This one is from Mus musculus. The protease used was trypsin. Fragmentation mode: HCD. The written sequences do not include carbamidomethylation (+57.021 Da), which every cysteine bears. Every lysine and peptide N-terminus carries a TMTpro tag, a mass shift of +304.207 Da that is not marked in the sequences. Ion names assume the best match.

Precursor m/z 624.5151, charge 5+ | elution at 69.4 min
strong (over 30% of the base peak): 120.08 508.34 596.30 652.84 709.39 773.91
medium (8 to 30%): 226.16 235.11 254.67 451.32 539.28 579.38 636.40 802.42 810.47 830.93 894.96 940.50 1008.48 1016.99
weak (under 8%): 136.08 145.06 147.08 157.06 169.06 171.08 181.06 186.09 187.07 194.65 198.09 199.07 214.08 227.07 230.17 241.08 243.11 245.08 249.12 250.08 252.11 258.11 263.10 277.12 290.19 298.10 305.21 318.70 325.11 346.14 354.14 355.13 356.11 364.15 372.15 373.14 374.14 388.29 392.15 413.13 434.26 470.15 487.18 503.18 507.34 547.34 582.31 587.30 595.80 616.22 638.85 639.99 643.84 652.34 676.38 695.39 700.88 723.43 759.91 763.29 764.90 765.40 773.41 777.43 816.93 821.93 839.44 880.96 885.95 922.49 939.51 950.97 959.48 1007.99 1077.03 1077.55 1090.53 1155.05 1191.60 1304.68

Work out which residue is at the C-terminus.
Lysine, symbol K.

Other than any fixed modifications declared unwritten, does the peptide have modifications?
No.

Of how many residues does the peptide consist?
Its length is 23 residues.

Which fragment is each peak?
451.32 y1 +K | 226.16 y1 2+ | 508.34 y2 +G | 254.67 y2 2+ | 579.38 y3 +A | 290.19 y3 2+ | 636.40 y4 +G | 318.70 y4 2+ | 723.43 y5 +S | 810.47 y6 +S | 939.51 y7 +E | 434.26 b1 +E | 547.34 b2 +I | 676.38 b3 +E | 777.43 b4 +T | 940.50 b5 +Y | 1077.55 b6 +H | 539.28 b6 2+ | 1191.60 b7 +N | 596.30 b7 2+ | 1304.68 b8 +L | 652.84 b8 2+ | 709.39 b9 2+ +L | 773.91 b10 2+ +E | 802.42 b11 2+ +G | 830.93 b12 2+ +G | 894.96 b13 2+ +Q | 959.48 b14 2+ +E | 1016.99 b15 2+ +D | 1090.53 b16 2+ +F | 1155.05 b17 2+ +E | 922.49 b5-H2O | 587.30 b7-H2O 2+ | 643.84 b8-H2O 2+ | 700.88 b9-NH3 2+ | 764.90 b10-H2O 2+ | 765.40 b10-NH3 2+ | 821.93 b12-H2O 2+ | 885.95 b13-H2O 2+ | 950.97 b14-NH3 2+ | 1007.99 b15-H2O 2+ | 1008.48 b15-NH3 2+ | 145.06 internal SG | 169.06 internal EG-H2O | 186.09 internal GQ | 187.07 internal EG | 227.07 internal ED-H2O | 235.11 internal DF-CO | 243.11 internal GGQ | 245.08 internal ED | 249.12 internal FE-CO | 252.11 internal HN | 258.11 internal QE | 263.10 internal DF | 277.12 internal FE | 346.14 internal FES-H2O | 355.13 internal QED-H2O | 364.15 internal FES | 372.15 internal EGGQ | 373.14 internal QED | 374.14 internal EDF-H2O | 392.15 internal EDF | 120.08 Imm-F | 136.08 Imm-Y | 305.21 whole tag

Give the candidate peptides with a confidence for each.
EIETYHNLLEGGQEDFESSGAGK (very strong)

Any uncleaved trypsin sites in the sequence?
It has none.